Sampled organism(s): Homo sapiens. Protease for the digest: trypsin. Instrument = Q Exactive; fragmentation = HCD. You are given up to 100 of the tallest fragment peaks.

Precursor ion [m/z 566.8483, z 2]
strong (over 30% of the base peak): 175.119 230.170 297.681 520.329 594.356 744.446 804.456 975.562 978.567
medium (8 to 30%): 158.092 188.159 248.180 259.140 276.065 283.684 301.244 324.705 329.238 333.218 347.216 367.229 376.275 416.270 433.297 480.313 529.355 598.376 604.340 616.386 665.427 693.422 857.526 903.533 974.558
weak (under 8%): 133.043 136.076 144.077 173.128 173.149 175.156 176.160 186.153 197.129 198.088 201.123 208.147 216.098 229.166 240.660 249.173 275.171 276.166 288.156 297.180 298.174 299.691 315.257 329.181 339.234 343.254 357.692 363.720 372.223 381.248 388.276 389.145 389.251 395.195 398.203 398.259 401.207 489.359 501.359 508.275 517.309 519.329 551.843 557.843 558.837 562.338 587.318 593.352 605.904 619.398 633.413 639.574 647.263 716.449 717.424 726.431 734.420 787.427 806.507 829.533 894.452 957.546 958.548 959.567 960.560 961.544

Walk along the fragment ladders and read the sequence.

The precursor m/z of 566.8483 at charge 2+ translates to a neutral mass of 1131.682 Da.

y ions in order from the C-terminus, measured from water plus a proton (19.018):
y1 175.119: +156.101 = R
y2 276.166: +101.047 = T
y3 389.251: +113.085 = L/I
y4 517.309: +128.058 = Q
y5 604.340: +87.031 = S
y6 717.424: +113.084 = L/I
y7 804.456: +87.032 = S
Interval from the last y ion to the full peptide (MH+): 328.23 = V with the terminal +229.16

b ions in order from the N-terminus, measured from a proton (1.007):
b1 329.238: +328.231 = V with the terminal +229.16
b2 416.270: +87.032 = S
b3 529.355: +113.085 = L/I
b4 616.386: +87.031 = S
b5 744.446: +128.060 = Q
b6 857.526: +113.080 = L/I
(MH+ - H2O) less the final b ion: 257.15 = a mass that would fit R + T

[TMT6plex]-VSISQLTR is the matched peptide, and its calculated mass is 1131.681 Da. Caveat: nothing in these steps tells L from I.

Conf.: 99%
Labelled peaks: {"cleaved tag": 230.170, "y1": 175.119, "b5": 744.446, "y7": 804.456, "b2": 416.270, "b1": 329.238, "b4": 616.386, "a1": 301.244, "b3": 529.355, "y2-NH3": 259.140, "b4-H2O": 598.376, "y1-NH3": 158.092, "y5": 604.340, "b6": 857.526, "a3": 501.359, "b5-H2O": 726.431, "a5": 716.449, "y2": 276.166, "precursor-H2O++": 557.843, "y3-NH3": 372.223, "internal ISQ": 329.181, "a6": 829.533, "y3": 389.251, "y4": 517.309, "y6": 717.424, "y7-NH3": 787.427, "a2": 388.276, "y5-NH3": 587.318, "b2-H2O": 398.259, "internal SIS": 288.156}